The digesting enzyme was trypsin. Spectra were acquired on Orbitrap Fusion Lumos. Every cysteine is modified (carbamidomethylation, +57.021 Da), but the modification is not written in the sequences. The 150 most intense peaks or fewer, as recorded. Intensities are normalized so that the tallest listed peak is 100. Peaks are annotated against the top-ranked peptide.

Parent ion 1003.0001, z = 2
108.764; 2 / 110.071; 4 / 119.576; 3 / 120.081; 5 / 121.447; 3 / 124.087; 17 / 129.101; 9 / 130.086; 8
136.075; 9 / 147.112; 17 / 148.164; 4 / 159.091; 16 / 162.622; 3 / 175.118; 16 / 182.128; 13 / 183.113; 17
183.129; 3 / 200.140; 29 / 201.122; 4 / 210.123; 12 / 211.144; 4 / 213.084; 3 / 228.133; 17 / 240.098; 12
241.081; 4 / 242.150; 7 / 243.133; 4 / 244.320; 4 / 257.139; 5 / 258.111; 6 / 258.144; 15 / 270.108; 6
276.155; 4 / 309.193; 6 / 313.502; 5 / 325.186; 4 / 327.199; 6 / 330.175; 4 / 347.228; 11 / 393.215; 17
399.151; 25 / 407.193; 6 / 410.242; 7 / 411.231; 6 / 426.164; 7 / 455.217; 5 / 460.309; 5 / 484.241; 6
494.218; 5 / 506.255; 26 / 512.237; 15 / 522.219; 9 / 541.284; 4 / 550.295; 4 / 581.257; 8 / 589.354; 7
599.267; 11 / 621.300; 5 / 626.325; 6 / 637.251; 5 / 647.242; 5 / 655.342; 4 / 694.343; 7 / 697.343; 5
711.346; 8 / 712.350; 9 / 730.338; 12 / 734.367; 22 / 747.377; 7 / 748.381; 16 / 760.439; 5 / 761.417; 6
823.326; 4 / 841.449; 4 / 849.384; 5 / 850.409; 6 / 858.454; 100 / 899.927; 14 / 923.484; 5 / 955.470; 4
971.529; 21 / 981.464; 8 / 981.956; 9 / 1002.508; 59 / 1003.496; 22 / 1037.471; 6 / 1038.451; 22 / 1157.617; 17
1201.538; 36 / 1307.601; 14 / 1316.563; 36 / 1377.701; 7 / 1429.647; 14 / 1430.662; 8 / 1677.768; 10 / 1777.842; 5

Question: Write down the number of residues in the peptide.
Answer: 18 amino acid residues.

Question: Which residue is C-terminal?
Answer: K, lysine.

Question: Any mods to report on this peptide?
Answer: Nope.

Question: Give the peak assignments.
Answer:
147.112: y1 +K
347.228: y3 +SI
460.309: y4 +I
589.354: y5 +E
858.454: y8 +PGD
971.529: y9 +L
1157.617: y10 +W
1377.701: y12 +GY
242.150: b3 +AGI
129.101: y1-H2O
130.086: y1-NH3
270.108: int. PGD
399.151: int. PGDE
512.237: int. PGDEI
599.267: int. PGDEIS
136.075: immonium Y
159.091: immonium W

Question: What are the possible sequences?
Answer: AGIEQEGYWLPGDEISIK
P(correct): 0.99

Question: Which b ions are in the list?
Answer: b3.